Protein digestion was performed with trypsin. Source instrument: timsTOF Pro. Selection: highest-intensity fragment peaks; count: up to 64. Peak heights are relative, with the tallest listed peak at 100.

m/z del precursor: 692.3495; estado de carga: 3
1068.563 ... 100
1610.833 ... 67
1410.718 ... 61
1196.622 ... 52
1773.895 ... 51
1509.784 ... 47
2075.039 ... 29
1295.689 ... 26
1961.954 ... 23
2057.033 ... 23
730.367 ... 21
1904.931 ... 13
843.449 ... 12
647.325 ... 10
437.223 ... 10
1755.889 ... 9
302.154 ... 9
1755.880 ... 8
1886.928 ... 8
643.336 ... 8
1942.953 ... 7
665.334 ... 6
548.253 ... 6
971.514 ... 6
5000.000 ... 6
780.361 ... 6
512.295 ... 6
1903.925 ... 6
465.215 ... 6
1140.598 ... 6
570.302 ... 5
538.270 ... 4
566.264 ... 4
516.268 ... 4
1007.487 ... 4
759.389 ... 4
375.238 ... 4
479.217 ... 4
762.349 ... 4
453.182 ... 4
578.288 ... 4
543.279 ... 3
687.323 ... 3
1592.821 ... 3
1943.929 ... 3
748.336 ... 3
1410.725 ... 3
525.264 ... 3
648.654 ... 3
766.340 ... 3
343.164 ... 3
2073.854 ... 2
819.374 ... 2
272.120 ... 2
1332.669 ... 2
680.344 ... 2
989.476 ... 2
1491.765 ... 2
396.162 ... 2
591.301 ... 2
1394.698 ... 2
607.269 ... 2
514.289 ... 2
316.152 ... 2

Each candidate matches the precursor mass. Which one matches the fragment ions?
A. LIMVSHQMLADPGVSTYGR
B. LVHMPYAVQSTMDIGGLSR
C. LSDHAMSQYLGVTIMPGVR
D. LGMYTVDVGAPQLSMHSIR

LGMYTVDVGAPQLSMHSIR (D). Matching b and y ions: 2 for A, 2 for B, 2 for C and 22 for D.

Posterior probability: 99%
Ions assigned: 302.154 -> b3 | 316.152 -> int TVD | 343.164 -> int DVGA | 375.238 -> y3 | 396.162 -> int MYT | 437.223 -> a4 | 453.182 -> int GMYT | 465.215 -> b4 | 479.217 -> int YTVD | 512.295 -> y4 | 538.270 -> a5 | 548.253 -> b5-H2O | 566.264 -> b5 | 570.302 -> y10++ | 643.336 -> y5 | 647.325 -> b6-H2O | 665.334 -> b6 | 730.367 -> y6 | 762.349 -> b7-H2O | 780.361 -> b7 | 843.449 -> y7 | 971.514 -> y8 | 989.476 -> b10-H2O | 1007.487 -> b10 | 1068.563 -> y9 | 1196.622 -> y11 | 1295.689 -> y12 | 1410.718 -> y13 | 1491.765 -> y14-H2O | 1509.784 -> y14 | 1592.821 -> y15-H2O | 1610.833 -> y15 | 1755.889 -> y16-H2O | 1773.895 -> y16 | 1886.928 -> y17-H2O | 1904.931 -> y17 | 1961.954 -> y18 | 2075.039 -> parent